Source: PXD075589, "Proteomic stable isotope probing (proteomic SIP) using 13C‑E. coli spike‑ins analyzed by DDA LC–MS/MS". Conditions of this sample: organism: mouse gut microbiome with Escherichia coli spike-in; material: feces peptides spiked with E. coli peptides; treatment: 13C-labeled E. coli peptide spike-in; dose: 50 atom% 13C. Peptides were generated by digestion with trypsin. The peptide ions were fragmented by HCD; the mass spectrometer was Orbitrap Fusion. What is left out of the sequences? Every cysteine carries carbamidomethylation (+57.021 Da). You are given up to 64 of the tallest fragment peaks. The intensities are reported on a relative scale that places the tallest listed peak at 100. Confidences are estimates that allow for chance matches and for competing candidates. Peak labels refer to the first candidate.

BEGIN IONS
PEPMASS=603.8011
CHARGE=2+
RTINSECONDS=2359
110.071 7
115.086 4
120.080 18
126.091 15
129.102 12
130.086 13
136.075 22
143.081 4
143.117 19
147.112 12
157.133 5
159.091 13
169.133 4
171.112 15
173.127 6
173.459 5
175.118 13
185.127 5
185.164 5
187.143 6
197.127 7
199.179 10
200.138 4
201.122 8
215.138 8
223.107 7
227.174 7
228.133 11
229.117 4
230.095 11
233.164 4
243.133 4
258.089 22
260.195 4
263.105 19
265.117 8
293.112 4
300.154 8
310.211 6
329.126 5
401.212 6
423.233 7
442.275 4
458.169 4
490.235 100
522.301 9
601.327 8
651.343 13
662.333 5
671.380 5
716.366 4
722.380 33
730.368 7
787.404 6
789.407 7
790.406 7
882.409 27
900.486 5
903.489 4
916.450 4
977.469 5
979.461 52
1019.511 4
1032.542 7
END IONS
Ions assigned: 175.12 y_1 | 423.23 y_3 | 522.30 y_4 | 651.34 y_5 | 722.38 y_6 | 882.41 y_7 | 979.46 y_8 | 490.24 y_8^2 | 228.13 b_3 | 200.14 a_3 | 143.12 internal GL-28 | 171.11 internal GL | 173.13 internal VT-28 | 201.12 internal VT | 229.12 internal EV | 230.10 internal PC-28 | 258.09 internal PC | 300.15 internal AEV | 329.13 internal PCA | 458.17 internal PCAE | 120.08 immonium F
Putative peptide: GGLPCAEVTFR (99%)
Mods: only the fixed ones | Elemental formula: C52H83N15O16S | Mass error: +1.1 ppm | Share of listed intensity explained: 56% | Cleavages seen: 7 of 10 | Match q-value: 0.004 | Neutral mass: 1205.588 Da | Order not shown by the fragments: G1-L3, T9-F10